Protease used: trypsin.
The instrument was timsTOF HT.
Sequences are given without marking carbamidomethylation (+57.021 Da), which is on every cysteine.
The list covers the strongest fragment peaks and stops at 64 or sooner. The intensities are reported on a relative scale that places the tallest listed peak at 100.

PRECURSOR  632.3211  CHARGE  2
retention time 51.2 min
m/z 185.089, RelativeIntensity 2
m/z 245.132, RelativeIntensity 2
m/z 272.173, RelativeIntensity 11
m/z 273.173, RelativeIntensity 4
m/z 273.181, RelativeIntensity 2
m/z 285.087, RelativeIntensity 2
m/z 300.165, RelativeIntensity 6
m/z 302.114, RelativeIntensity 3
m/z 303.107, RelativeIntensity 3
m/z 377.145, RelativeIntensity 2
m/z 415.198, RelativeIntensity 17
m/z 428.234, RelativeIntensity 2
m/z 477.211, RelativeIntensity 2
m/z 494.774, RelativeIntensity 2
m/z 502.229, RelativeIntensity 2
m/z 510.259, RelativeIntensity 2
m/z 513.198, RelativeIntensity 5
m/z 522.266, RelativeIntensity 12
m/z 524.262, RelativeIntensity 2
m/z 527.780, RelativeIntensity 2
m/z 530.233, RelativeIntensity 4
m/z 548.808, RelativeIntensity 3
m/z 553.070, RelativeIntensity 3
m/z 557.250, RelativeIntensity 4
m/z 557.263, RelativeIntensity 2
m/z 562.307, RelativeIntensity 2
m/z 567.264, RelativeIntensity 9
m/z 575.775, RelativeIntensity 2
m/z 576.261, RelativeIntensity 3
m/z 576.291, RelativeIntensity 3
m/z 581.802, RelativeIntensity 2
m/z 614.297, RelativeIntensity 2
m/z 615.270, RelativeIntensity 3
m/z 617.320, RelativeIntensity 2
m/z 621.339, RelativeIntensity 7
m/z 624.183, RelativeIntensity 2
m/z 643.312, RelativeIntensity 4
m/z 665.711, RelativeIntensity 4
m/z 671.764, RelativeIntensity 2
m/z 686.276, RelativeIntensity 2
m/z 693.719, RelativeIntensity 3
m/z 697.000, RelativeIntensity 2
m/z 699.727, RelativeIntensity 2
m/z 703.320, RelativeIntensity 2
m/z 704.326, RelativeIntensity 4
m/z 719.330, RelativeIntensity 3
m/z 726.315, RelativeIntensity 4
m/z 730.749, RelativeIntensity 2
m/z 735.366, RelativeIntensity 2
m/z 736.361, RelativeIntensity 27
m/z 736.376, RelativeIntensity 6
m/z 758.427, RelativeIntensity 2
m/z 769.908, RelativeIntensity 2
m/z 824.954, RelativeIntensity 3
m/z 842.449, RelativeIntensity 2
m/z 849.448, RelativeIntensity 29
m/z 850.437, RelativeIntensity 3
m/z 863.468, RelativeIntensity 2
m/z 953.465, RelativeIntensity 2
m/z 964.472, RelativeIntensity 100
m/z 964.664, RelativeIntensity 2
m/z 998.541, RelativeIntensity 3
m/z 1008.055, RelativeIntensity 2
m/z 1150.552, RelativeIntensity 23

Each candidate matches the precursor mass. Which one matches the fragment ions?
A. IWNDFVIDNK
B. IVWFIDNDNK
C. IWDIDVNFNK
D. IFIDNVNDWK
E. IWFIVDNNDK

It's C: IWDIDVNFNK. For the b and y ions, the match counts are 5 for A, 2 for B, 10 for C, 2 for D and 5 for E.

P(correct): 99%
Labelled peaks: 522.266 = y4; 621.339 = y5; 736.361 = y6; 849.448 = y7; 964.472 = y8; 1150.552 = y9; 575.775 = y9++; 300.165 = b2; 415.198 = b3; 643.312 = b5; 719.330 = y6-NH3; 567.264 = y9-NH3++; 272.173 = a2; 302.114 = internal WD